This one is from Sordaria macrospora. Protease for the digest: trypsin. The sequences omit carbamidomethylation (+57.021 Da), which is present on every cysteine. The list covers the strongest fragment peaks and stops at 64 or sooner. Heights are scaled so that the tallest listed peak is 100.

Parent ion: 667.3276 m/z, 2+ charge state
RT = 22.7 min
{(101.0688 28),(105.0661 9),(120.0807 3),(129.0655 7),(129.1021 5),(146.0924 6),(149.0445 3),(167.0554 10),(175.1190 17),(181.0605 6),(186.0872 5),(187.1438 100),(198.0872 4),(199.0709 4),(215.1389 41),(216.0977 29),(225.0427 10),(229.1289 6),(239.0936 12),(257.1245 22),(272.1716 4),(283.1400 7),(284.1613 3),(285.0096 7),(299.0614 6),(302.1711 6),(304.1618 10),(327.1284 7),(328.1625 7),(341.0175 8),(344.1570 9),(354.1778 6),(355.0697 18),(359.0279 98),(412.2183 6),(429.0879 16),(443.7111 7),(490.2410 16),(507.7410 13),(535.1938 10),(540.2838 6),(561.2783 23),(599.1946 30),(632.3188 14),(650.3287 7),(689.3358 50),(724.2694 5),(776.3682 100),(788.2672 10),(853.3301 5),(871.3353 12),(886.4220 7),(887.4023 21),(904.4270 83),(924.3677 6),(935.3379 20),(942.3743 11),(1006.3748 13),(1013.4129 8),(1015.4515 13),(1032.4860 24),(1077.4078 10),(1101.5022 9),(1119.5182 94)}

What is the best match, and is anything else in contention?
TLSQQSGAAWER
Confidence: secure

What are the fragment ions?
187.1438	a2
776.3682	y7
1119.5182	y10
904.4270	y8
689.3358	y6
215.1389	b2
216.0977	int. SQ
1032.4860	y9
561.2783	y4
257.1245	int. QQ
887.4023	y8-NH3
175.1190	y1
490.2410	y3
632.3188	y5
1015.4515	y9-NH3
507.7410	y9-H2O++
304.1618	y2
1101.5022	y10-H2O
344.1570	int. SQQ
886.4220	y8-H2O
443.7111	y8-H2O++
129.0655	int. GA
412.2183	b4-H2O
229.1289	int. QQ-CO
302.1711	b3
198.0872	int. SQ-H2O
284.1613	b3-H2O

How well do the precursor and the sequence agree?
The m/z calculates to 667.3284, so the error is -1.2 ppm.

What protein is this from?
GIT Spa2 homology (SHD) domain-containing protein (SMACR_02846, A0A8S8ZPQ0), residues 477 to 488.